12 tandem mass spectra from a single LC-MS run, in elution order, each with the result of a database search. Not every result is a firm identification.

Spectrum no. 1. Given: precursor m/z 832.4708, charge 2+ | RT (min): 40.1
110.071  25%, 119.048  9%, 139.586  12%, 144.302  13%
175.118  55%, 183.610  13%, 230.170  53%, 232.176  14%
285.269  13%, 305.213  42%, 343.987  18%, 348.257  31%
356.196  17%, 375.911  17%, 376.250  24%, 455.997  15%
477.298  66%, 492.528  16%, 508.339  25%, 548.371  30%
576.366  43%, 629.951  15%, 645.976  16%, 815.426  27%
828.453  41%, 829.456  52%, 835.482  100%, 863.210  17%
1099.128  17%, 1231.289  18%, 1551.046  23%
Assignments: {"y5": 835.482, "b2": 477.298, "b5 13C": 829.456, "b3": 576.366, "whole tag": 305.213, "b5": 828.453, "a1": 348.257, "a3": 548.371, "y2": 508.339, "imm(H)": 110.071, "b1": 376.250}
Hits:
#1 (tmtpro)-ATVHDPETGK(tmtpro) with an M+1 precursor (99%)

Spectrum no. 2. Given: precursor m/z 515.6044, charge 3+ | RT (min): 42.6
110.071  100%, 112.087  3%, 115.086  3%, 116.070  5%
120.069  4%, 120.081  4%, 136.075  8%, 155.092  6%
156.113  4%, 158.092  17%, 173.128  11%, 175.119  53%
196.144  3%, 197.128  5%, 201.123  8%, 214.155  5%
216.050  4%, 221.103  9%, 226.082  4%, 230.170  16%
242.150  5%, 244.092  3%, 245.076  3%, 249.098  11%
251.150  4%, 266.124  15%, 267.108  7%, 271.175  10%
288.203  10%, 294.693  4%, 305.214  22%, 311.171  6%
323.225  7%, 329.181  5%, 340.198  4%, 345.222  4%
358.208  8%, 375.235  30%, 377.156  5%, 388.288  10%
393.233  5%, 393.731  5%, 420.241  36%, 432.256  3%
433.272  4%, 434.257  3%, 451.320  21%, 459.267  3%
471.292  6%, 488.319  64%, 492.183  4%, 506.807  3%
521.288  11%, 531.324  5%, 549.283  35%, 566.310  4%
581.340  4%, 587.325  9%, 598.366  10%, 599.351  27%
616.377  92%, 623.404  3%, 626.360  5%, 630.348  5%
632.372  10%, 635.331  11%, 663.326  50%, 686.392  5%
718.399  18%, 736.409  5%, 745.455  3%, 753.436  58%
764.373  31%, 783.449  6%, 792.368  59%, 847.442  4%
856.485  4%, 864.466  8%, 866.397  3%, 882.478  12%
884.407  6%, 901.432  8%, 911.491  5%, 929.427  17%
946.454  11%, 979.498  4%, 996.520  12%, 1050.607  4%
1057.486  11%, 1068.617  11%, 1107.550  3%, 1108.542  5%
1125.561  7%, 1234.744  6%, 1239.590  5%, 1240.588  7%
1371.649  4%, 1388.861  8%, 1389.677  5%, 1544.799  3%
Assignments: {"imm(H)": 110.071, "y5": 616.377, "y4": 488.319, "b4": 792.368, "y6": 753.436, "y1": 175.119, "b3": 663.326, "b1": 420.241, "b2": 549.283, "a4": 764.373, "y3": 375.235, "y5-NH3": 599.351, "whole tag": 305.214, "b5": 929.427, "y1-NH3": 158.092, "internal-HQ": 266.124, "y7": 882.478, "y8": 996.520, "a3": 635.331, "internal-EH-H2O": 249.098, "a2": 521.288, "b6": 1057.486, "internal-LS-CO": 173.128, "y5-H2O": 598.366, "y2": 288.203, "y2-NH3": 271.175, "y7-H2O": 864.466, "internal-LS": 201.123, "y3-NH3": 358.208, "a5": 901.432, "y9": 1125.561, "internal-EH": 267.108, "b8-H2O 13C": 1240.588, "internal-QLS-H2O": 311.171, "y4-NH3": 471.292, "internal-QL": 242.150, "internal-QL-CO": 214.155, "y6-NH3": 736.409, "y9-NH3": 1108.542, "internal-QLS": 329.181, "b8-H2O": 1239.590, "internal-EN-H2O": 226.082, "y8-NH3": 979.498, "imm(R-NH3)": 112.087, "y9-H2O": 1107.550, "prec": 1544.799, "internal-EN": 244.092}
Hits:
#1 (tmtpro)-DENEHQLSLR (99%)
Precursor mass error: -0.1 ppm

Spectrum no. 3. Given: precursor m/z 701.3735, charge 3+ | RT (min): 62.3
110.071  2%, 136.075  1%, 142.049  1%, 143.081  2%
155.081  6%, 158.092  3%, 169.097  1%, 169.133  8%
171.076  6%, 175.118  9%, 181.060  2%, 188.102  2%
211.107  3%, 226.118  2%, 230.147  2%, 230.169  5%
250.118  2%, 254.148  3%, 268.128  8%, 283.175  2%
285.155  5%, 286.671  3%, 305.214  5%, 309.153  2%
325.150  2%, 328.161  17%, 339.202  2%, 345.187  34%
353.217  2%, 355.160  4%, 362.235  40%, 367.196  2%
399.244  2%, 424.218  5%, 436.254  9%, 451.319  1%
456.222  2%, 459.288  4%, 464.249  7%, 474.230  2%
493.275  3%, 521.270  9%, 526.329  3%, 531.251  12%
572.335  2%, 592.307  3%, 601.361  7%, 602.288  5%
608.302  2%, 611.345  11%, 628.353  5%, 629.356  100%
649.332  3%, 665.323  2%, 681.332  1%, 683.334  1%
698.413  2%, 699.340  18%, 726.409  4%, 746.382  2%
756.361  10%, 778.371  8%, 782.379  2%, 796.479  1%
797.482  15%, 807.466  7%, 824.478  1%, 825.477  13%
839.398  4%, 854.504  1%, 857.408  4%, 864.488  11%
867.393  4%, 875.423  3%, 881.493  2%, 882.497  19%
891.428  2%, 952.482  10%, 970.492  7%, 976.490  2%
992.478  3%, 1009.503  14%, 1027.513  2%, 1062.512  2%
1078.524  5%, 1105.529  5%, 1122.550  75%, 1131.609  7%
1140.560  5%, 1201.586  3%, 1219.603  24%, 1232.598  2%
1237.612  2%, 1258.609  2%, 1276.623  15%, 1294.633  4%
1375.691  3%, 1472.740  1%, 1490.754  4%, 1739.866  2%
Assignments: {"b1": 362.235, "b8": 1219.603, "y5": 882.497, "y9-NH3++": 699.340, "y5-H2O": 864.488, "y2": 611.345, "y10-H2O++": 756.361, "whole tag": 305.214, "b11": 1490.754, "b2": 459.288, "b8-H2O": 1201.586, "y12": 1739.866, "y1": 451.319, "b11-H2O": 1472.740}
Hits:
#1 (tmtpro)-GPLDC(cam)SERASIC(cam)K(tmtpro) with an M+1 precursor (45%)

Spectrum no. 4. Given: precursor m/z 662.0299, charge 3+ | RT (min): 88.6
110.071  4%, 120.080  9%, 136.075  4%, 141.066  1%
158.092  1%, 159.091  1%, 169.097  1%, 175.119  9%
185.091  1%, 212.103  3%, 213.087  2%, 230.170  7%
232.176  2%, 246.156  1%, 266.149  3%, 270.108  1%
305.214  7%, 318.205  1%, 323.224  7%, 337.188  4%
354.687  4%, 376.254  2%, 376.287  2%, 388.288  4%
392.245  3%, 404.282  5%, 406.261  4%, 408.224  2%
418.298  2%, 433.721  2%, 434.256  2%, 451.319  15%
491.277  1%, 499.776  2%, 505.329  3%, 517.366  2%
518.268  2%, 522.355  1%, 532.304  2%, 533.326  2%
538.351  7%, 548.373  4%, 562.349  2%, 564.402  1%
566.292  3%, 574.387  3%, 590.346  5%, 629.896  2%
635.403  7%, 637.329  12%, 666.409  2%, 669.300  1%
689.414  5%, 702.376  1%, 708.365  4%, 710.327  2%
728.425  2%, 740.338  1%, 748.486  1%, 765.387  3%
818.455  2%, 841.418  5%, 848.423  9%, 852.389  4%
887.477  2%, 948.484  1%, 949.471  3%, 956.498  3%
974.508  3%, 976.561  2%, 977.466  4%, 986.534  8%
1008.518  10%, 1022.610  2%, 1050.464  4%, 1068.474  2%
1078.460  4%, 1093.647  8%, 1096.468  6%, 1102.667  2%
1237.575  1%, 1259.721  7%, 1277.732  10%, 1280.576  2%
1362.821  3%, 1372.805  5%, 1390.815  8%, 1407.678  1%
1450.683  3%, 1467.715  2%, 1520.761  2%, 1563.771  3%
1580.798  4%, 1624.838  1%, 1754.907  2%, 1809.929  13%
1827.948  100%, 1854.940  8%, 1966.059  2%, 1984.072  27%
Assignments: {"prec": 1984.072, "y1": 175.119, "y10": 986.534, "whole tag": 305.214, "b1": 404.282, "y16": 1580.798, "y15-NH3": 1450.683, "b3": 574.387, "y16-NH3": 1563.771, "y15": 1467.715, "b2": 517.366, "a1": 376.287, "y13-NH3": 1280.576, "y6": 518.268, "y1-NH3": 158.092, "y2": 246.156}
Hits:
#1 (tmtpro)-VIGLSSDLQQVGGASAR with a sodium ion in place of a proton (+21.982 Da); the site is not settled (40%)

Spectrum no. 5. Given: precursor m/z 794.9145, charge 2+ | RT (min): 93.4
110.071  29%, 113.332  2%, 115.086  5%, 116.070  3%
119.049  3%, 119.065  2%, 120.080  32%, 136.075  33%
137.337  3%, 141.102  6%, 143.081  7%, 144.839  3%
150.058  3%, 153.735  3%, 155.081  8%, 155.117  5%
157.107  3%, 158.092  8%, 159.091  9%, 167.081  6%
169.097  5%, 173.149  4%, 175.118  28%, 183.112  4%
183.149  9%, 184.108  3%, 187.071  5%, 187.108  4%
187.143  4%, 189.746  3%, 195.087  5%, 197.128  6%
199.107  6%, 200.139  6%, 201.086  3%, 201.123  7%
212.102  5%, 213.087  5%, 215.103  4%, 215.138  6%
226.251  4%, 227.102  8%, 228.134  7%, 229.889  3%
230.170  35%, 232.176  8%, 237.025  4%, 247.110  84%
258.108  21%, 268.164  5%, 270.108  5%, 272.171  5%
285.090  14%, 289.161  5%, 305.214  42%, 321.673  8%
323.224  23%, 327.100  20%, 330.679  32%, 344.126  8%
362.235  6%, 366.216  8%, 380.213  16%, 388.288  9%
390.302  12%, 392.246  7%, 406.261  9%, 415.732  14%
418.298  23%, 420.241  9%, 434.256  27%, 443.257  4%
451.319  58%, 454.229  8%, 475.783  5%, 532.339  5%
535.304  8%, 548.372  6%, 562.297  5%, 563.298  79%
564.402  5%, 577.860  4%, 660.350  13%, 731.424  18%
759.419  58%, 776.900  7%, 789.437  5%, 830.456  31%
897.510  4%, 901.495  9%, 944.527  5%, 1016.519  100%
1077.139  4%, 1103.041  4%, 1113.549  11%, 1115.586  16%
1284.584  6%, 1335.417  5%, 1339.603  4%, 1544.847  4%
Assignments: {"b7": 1016.519, "y2": 247.110, "b2": 563.298, "b4": 759.419, "whole tag": 305.214, "b5": 830.456, "b1": 434.256, "internal-AAD": 258.108, "a4": 731.424, "b8": 1115.586, "b3": 660.350, "b6": 901.495, "a1": 406.261, "a2": 535.304, "internal-PVAAD": 454.229, "y3-NH3": 344.126, "internal-PVA": 268.164, "y1": 150.058}
Hits:
#1 (tmtpro)-EEPVAADVINPM (99%)
Precursor mass error: +0.3 ppm

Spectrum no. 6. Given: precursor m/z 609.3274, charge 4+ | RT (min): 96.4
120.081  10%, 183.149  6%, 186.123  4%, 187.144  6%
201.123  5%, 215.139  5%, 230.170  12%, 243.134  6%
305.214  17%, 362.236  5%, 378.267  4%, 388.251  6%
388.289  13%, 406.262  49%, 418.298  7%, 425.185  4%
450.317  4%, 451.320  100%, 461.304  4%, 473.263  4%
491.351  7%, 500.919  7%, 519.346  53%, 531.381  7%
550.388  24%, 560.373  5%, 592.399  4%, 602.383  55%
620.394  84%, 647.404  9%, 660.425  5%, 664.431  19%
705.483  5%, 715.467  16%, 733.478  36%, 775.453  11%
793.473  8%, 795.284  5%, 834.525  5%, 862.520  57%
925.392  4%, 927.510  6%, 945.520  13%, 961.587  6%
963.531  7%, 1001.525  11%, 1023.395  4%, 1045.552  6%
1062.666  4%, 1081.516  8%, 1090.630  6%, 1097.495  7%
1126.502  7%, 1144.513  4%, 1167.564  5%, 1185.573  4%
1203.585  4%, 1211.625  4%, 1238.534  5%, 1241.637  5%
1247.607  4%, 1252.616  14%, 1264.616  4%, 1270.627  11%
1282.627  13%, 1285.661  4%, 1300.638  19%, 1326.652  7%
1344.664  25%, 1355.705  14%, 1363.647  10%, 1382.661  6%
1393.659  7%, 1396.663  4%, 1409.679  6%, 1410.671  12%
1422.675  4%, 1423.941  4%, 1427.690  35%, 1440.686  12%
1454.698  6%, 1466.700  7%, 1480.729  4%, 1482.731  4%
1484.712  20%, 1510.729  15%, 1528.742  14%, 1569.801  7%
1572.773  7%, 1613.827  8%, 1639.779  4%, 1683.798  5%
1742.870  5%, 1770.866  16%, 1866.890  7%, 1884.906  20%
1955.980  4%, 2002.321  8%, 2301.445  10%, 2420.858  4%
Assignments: {"y1": 451.320, "b3": 620.394, "b5": 862.520, "b3-H2O": 602.383, "b2": 519.346, "b1": 406.262, "b4": 733.478, "b10": 1427.690, "y9": 1344.664, "y2": 550.388, "b14": 1884.906, "y3": 664.431, "whole tag": 305.214, "b13": 1770.866, "b4-H2O": 715.467, "b11-H2O": 1510.729, "b11": 1528.742, "y3-NH3": 647.404, "y4": 793.473, "y11": 1572.773, "y9-H2O": 1326.652, "a2": 491.351, "b14-H2O": 1866.890, "internal-LE": 243.134, "b10-H2O": 1409.679, "internal-IT-CO": 187.144, "b7": 1090.630, "b6": 961.587, "a4": 705.483, "internal-IT": 215.139, "a5": 834.525, "y12-H2O": 1683.798, "a13": 1742.870, "a3": 592.399, "a1": 378.267, "y8": 1247.607}
Hits:
#1 (tmtpro)-TITLEVEPSDTIENVK(tmtpro) with a calcium ion in place of two protons (+37.947 Da); the site is not settled (90%)

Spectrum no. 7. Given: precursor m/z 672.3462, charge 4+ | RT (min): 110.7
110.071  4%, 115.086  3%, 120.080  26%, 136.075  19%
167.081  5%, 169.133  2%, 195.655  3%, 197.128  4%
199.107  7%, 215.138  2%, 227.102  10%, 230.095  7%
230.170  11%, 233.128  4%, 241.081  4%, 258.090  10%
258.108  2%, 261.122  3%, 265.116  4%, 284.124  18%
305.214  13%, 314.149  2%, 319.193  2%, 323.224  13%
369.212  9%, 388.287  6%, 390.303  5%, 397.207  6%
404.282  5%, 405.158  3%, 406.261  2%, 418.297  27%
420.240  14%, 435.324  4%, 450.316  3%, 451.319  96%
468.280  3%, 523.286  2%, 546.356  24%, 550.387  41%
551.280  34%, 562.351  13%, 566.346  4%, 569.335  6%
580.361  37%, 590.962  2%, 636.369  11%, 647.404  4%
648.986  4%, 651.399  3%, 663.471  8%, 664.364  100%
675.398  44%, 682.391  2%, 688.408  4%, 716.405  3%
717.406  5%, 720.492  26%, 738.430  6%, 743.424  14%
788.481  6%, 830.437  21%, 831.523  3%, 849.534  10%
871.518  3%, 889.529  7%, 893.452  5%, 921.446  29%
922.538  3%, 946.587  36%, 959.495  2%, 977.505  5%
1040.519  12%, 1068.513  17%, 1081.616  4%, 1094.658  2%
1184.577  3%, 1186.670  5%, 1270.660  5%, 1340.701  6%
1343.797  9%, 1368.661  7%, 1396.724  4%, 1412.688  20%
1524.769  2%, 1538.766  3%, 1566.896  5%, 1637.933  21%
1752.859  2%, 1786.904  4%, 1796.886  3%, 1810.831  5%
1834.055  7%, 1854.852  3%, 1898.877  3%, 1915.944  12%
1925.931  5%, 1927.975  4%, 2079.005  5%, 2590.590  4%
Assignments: {"y1": 451.319, "b3": 675.398, "y2": 580.361, "b1": 418.297, "b2": 546.356, "b9": 1412.688, "imm(Y)": 136.075, "y3": 743.424, "whole tag": 305.214, "y2-H2O": 562.351, "b5": 889.529, "b4": 788.481, "a1": 390.303, "b14-H2O": 1925.931, "a3": 647.404, "b13-H2O": 1796.886, "b5-H2O": 871.518, "y13": 1898.877, "b7": 1184.577, "y5": 959.495}
Hits:
#1 (tmtpro)-IQEITEQLDITTSEYEK(tmtpro), carrying a calcium ion in place of two protons (+37.947 Da) at an undetermined site (90%)

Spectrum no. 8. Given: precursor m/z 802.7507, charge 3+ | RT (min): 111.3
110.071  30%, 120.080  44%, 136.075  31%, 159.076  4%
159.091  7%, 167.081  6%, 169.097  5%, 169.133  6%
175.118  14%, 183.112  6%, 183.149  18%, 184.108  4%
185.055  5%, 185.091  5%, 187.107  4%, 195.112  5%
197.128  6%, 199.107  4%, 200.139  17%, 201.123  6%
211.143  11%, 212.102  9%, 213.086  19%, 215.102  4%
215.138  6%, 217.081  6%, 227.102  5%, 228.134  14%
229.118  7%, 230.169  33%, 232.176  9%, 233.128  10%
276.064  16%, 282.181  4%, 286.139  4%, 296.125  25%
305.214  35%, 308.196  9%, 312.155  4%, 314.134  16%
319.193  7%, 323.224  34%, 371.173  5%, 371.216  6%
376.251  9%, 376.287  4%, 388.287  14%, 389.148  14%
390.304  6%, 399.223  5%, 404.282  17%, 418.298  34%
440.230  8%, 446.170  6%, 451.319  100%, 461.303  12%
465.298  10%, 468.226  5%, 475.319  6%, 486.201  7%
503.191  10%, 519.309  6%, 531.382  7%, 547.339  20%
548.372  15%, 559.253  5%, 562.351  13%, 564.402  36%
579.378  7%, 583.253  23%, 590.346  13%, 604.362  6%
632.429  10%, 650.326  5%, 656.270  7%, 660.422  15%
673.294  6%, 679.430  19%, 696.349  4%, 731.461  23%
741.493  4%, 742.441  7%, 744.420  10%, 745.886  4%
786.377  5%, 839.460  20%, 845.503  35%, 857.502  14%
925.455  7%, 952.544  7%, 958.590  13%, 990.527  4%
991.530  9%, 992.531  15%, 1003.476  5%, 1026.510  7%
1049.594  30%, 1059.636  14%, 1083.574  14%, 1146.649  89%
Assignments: {"y1": 451.319, "y7": 1146.649, "y2": 564.402, "whole tag": 305.214, "imm(Y)": 136.075, "y6": 1049.594, "internal-PPLC(cam)D": 583.253, "y4": 839.460, "y3": 679.430, "a2": 200.139, "internal-LC(cam)D": 389.148, "b2": 228.134, "b4": 503.191, "internal-PPL": 308.196, "internal-PLC(cam)D": 486.201, "b6-NH3": 656.270, "y5": 952.544, "internal-C(cam)DLG": 446.170, "b6": 673.294, "internal-DLGI": 399.223, "internal-PPLC(cam)": 468.226, "b7": 786.377, "internal-PLC(cam)": 371.173, "internal-DLG": 286.139, "internal-VDP": 312.155}
Hits:
#1 NLC(cam)DLGIVDPYPPLC(cam)DIK(tmtpro) (99%)
Precursor mass error: +0.3 ppm

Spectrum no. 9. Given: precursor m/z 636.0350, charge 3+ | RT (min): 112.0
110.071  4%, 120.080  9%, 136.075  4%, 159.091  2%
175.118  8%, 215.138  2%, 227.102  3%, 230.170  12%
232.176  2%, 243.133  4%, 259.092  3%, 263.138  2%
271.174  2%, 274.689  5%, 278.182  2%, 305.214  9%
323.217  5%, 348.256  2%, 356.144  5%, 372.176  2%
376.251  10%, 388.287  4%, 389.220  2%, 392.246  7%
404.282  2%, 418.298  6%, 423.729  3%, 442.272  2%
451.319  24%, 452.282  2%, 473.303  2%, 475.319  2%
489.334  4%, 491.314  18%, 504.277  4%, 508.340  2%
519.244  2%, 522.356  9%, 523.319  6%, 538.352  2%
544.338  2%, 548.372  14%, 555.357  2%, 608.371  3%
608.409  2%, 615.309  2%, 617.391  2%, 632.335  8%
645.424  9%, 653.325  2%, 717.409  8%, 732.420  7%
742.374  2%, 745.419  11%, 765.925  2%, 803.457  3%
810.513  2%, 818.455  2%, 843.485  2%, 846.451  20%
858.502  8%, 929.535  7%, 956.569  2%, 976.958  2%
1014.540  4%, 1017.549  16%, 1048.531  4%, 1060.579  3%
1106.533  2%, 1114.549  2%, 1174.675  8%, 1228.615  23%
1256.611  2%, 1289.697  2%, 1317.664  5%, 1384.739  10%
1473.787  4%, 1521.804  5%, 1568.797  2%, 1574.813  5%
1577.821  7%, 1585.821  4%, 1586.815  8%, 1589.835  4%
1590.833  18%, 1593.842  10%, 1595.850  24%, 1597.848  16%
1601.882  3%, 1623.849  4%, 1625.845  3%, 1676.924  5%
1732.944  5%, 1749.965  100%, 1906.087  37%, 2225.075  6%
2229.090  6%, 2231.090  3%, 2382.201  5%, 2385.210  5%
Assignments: {"prec": 1906.087, "y1": 451.319, "b1": 376.251, "b10": 1384.739, "imm(F)": 120.080, "whole tag": 305.214, "y2": 522.356, "y8": 1174.675, "b4": 732.420, "b2": 489.334, "b5": 803.457, "y11++": 765.925, "y5": 843.485, "a1": 348.256, "y9": 1289.697, "b3": 617.391, "y6": 956.569}
Hits:
#1 (tmtpro)-ALQDAFLAIDAK(tmtpro) + a sodium ion in place of a proton (+21.982 Da) (site open) (40%)

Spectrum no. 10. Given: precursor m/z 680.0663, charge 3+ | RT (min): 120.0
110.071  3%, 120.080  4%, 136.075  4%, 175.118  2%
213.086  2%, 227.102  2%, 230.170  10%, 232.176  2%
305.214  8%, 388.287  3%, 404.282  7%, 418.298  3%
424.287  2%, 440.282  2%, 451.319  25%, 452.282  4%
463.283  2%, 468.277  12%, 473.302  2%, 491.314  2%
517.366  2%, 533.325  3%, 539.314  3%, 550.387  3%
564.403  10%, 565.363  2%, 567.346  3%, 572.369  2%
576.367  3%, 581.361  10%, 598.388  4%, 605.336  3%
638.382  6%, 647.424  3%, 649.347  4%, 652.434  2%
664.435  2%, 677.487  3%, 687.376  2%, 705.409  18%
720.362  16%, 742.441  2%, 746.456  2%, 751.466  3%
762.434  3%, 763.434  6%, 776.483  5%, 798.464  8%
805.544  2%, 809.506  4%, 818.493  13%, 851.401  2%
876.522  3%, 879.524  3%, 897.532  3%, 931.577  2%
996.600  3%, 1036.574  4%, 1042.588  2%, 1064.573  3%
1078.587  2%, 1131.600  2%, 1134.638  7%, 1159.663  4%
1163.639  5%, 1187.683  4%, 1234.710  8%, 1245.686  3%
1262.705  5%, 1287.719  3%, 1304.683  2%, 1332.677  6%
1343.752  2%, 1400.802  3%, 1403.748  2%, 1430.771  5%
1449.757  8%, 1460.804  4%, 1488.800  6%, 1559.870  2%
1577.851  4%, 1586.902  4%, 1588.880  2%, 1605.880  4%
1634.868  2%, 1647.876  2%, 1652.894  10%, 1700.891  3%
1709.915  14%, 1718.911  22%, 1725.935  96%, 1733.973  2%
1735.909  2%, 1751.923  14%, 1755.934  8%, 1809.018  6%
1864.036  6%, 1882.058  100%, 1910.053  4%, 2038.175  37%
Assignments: {"prec": 2038.175, "y1": 451.319, "whole tag": 305.214, "y4": 798.464, "b10": 1488.800, "b3": 638.382, "y7": 1159.663, "b1": 452.282, "imm(Y)": 136.075, "a10": 1460.804, "imm(F)": 120.080, "y11": 1586.902, "y9": 1400.802, "b2": 539.314, "b4": 751.466, "y2": 550.387, "b5": 879.524, "y8": 1287.719, "y5": 897.532, "y6": 996.600, "b6": 1042.588, "a1": 424.287}
Hits:
#1 (tmtpro)-FSVLQYVVPEVK(tmtpro) with a sodium ion in place of a proton (+21.982 Da) (unlocalised) (40%)

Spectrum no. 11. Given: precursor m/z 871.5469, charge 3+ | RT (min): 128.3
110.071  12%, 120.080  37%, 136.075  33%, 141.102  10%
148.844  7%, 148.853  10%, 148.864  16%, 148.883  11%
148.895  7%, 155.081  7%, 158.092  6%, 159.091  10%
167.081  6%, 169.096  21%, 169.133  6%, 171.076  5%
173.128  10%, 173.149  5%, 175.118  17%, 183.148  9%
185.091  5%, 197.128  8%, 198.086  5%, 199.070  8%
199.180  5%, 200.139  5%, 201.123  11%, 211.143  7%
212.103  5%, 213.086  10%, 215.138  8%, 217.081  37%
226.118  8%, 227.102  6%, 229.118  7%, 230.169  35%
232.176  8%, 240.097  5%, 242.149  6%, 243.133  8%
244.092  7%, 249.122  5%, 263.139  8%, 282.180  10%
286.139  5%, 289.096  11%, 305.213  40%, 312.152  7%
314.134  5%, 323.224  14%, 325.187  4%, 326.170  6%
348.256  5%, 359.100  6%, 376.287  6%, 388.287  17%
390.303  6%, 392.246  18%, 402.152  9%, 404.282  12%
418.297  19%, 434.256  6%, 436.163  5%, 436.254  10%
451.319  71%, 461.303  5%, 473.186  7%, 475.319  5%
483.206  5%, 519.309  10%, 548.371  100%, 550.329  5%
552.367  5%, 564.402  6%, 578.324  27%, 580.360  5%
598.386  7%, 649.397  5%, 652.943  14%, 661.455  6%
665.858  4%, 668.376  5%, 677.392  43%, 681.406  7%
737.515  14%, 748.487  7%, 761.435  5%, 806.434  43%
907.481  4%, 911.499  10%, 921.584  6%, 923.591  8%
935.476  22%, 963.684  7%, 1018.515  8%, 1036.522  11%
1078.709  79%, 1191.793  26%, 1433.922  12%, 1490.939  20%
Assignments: {"y2": 548.371, "b4": 1078.709, "y1": 451.319, "whole tag": 305.213, "b5": 1191.793, "b8": 1490.939, "b1": 737.515, "b6++": 652.943, "b7": 1433.922, "b3": 963.684, "y4": 748.487, "y3": 661.455}
Hits:
#1 (tmtpro)-K(tmtpro)LLDLLEGLTGTSLPK(tmtpro) with an M+2 precursor (99%)

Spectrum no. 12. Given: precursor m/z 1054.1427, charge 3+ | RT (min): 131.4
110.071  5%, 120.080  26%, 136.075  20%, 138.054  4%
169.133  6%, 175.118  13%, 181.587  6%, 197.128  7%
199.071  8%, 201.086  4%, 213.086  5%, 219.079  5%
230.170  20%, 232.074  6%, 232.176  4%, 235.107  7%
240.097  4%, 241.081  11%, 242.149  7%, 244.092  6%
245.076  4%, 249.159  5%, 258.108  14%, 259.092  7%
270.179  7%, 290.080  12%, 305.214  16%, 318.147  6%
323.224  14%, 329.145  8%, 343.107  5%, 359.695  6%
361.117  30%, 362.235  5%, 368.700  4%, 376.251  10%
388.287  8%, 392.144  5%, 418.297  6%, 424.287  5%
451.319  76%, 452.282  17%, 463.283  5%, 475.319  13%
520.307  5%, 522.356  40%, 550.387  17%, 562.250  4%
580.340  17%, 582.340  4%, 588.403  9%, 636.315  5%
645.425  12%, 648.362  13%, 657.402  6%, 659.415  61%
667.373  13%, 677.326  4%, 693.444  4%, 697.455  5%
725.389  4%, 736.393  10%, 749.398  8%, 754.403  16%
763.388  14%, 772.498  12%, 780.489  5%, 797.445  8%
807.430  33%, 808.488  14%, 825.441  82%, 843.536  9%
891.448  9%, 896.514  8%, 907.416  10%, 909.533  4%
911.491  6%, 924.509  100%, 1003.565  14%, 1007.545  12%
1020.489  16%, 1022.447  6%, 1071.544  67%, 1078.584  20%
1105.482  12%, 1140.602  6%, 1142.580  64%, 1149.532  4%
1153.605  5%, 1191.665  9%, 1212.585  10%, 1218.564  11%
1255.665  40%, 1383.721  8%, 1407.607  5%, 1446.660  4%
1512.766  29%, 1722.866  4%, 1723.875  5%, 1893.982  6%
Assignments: {"b7": 1020.489, "whole tag": 305.214, "b5": 763.388, "y1": 175.118, "b4": 648.362, "y9-CH4SO": 1105.482, "y10-CH4SO": 1218.564, "y7": 907.416, "b1": 376.251, "b6": 891.448, "y8": 1022.447, "b10": 1407.607, "b2": 463.283, "b3": 520.307, "b8": 1149.532, "y5": 677.326}
Hits:
#1 (tmtpro)-ASGQDQEEEEIEDILM(ox)DTEEELMR with an M+1 precursor (90%)

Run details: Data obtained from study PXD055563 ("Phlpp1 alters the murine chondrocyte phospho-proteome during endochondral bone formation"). Sample organism: Mus musculus. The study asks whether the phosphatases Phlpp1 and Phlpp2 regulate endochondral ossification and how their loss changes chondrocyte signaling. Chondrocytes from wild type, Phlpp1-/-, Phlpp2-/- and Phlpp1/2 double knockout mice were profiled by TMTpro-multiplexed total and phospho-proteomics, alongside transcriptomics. The sample: material: chondrocytes; extract: total protein (unenriched); fraction: 10. Cleaved with trypsin. Tandem mass spectra were obtained on Orbitrap Fusion Lumos.